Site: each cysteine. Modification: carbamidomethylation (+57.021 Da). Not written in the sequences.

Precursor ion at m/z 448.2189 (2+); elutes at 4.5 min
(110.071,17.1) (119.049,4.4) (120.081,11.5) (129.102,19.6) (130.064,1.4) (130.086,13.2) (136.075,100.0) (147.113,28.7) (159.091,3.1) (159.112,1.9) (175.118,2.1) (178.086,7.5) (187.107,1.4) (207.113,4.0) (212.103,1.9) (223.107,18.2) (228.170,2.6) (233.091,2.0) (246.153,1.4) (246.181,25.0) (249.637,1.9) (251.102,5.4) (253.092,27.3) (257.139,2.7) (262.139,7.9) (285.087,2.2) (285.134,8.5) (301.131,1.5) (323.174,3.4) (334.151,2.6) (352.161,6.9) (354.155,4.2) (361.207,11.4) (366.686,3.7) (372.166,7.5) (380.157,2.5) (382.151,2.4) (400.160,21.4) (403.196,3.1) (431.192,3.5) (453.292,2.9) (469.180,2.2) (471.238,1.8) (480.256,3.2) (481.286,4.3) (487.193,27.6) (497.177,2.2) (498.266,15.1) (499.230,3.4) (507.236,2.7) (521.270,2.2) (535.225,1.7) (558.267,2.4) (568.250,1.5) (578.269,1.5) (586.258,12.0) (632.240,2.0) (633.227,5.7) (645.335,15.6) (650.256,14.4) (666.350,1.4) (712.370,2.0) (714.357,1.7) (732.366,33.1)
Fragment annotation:
* 147.11 = y_1+
* 246.18 = y_2+
* 361.21 = y_3+
* 498.27 = y_4+
* 249.64 = y_4++
* 645.34 = y_5+
* 323.17 = y_5++
* 732.37 = y_6+
* 366.69 = y_6++
* 251.10 = b_2+
* 535.23 = b_4+
* 650.26 = b_5+
* 129.10 = y_1-H2O+
* 130.09 = y_1-NH3+
* 228.17 = y_2-H2O+
* 480.26 = y_4-H2O+
* 714.36 = y_6-H2O+
* 233.09 = b_2-H2O+
* 380.16 = b_3-H2O+
* 632.24 = b_5-H2O+
* 223.11 = a_2+
* 507.24 = a_4+
* 253.09 = internal HD
* 257.14 = internal FH-CO
* 285.13 = internal FH
* 352.16 = internal HDV
* 354.16 = internal SFH-H2O
* 372.17 = internal SFH
* 400.16 = internal FHD
* 487.19 = internal SFHD
* 499.23 = internal FHDV
* 110.07 = H immonium
* 120.08 = F immonium
* 136.08 = Y immonium
Candidates, best first:
1) YSFHDVK (confidence 99%)
Modified residues: none | Chemical formula: C42H58N10O12 | Theoretical neutral mass: 894.4236 Da | Matched intensity: 83% | Bonds covered: 6 of 6 | Observed mass: 894.423 Da | Residues the ladder does not order: none

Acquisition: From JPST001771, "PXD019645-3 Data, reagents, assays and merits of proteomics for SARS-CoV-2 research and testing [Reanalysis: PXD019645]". Experimental condition: material: cells. Peptides were generated by digestion with trypsin. Instrument of acquisition: Orbitrap Fusion Lumos.